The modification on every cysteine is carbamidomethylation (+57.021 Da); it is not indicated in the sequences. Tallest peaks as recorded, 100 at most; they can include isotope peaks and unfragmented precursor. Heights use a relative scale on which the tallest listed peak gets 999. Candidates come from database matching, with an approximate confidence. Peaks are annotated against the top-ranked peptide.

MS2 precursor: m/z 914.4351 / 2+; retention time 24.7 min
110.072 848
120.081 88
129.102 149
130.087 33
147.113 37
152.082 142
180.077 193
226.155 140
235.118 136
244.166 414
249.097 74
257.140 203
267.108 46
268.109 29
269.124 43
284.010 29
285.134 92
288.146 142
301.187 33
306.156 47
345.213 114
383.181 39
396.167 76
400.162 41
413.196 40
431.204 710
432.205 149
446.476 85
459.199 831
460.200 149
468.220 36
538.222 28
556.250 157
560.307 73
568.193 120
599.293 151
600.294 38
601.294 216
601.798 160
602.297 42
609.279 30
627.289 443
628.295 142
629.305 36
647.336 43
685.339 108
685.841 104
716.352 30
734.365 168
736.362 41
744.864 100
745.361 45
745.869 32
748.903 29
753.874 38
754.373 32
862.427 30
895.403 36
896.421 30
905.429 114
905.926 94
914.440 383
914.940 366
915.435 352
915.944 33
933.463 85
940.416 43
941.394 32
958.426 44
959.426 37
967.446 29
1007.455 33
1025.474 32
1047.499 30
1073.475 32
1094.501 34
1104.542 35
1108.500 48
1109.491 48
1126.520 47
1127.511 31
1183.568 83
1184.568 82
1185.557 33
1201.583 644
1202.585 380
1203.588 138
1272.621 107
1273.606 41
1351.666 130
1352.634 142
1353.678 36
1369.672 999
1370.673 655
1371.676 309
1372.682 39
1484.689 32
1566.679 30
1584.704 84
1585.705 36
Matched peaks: 147.11 y1 +K; 244.17 y2 +P; 345.21 y3 +T; 560.31 y5 +SQ; 647.34 y6 +S; 734.37 y7 +S; 862.43 y8 +Q; 933.46 y9 +A; 1047.50 y10 +N; 1201.58 y12 +PG; 601.29 y12^2+; 1272.62 y13 +A; 1369.67 y14 +P; 685.34 y14^2+; 753.87 y15^2+ +H; 459.20 b4; 556.25 b5 +P; 627.29 b6 +A; 895.40 b9 +PGN; 1094.50 b11 +AQ; 1584.70 b16; 129.10 y1-H2O; 130.09 y1-NH3; 226.16 y2-H2O; 716.35 y7-H2O; 1183.57 y12-H2O; 1351.67 y14-H2O; 1352.63 y14-NH3; 744.86 y15-H2O^2+; 609.28 b6-H2O; 431.20 a4; 599.29 a6; 905.43 precursor-H2O^2+; 914.44 precursor^2+; 235.12 int. HP; 257.14 int. FH-CO; 269.12 int. PGN; 285.13 int. FH; 306.16 int. HPA; 468.22 int. PGNAQ; 110.07 imm(H); 120.08 imm(F); 432.21 a4 isotope; 460.20 b4 isotope; 600.29 a6 isotope; 601.80 y12^2+ isotope; 602.30 y12^2+ 2nd isotope; 628.30 b6 isotope; 685.84 y14^2+ isotope; 745.36 y15-H2O^2+ isotope; 745.87 y15-H2O^2+ 2nd isotope; 754.37 y15^2+ isotope; 905.93 precursor-H2O^2+ isotope; 914.94 precursor^2+ isotope; 915.44 precursor^2+ 2nd isotope; 915.94 precursor^2+ 3rd isotope; 1184.57 y12-H2O isotope; 1202.59 y12 isotope; 1203.59 y12 2nd isotope; 1370.67 y14 isotope; 1371.68 y14 2nd isotope; 1372.68 y14 3rd isotope; 1585.71 b16 isotope
Proposed sequence: SSFHPAPGNAQSSSQTPK
P(correct): 0.99
Calculated mass: 1826.8547 Da | Precursor mass error: +0.5 ppm | Share of listed intensity explained: 86% | Protein match: Interleukin-4 receptor subunit alpha (IL4R, P24394) | Organism: Homo sapiens | Neutral mass: 1826.856 Da

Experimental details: Sample species: Homo sapiens. The method of fragmentation was HCD.